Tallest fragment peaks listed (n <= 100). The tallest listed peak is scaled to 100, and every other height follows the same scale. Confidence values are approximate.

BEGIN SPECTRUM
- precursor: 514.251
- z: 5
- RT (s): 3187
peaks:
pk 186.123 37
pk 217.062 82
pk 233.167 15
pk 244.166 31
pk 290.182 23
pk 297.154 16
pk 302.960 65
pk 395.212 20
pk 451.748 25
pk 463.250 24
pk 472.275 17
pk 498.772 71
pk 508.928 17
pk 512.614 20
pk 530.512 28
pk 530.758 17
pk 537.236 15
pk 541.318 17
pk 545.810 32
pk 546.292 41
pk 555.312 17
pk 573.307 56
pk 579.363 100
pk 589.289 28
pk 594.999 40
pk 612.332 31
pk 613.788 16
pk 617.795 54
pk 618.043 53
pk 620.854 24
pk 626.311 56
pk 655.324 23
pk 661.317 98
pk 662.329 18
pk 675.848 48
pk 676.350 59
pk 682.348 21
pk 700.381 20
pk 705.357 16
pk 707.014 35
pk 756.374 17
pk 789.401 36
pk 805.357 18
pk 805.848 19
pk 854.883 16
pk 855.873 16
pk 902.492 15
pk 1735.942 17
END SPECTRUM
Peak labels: 395.212 is y_6^2, 451.748 is y_7^2, 512.614 is y_13^3, 546.292 is y_4, 589.289 is y_9-NH3^2, 617.795 is y_10-NH3^2, 626.311 is y_10^2, 661.317 is y_5, 675.848 is y_11^2, 676.350 is y_11^2+i, 707.014 is y_18^3, 789.401 is y_6, 902.492 is y_7
Rank 1: VDSFHESTEGKVGYELKDEIER
Confidence in the match: strong, 90%
Runners-up: none found
Modifications: none | Matched intensity: 34% | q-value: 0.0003 | Source protein: U4/U6 small nuclear ribonucleoprotein Prp31 (PRPF31, Q8WWY3) | Protein positions: 305-326 | Species: Homo sapiens | Neutral mass: 2566.219 Da

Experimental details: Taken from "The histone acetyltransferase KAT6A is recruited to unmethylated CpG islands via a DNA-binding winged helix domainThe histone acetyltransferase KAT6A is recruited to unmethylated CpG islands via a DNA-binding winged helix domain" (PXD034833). Sample species: Homo sapiens. The sample: strain: HEK293; material: cells; extract: FLAG immunoprecipitation. Digestion enzyme: trypsin. The instrument was Q Exactive HF, and the fragmentation method was HCD.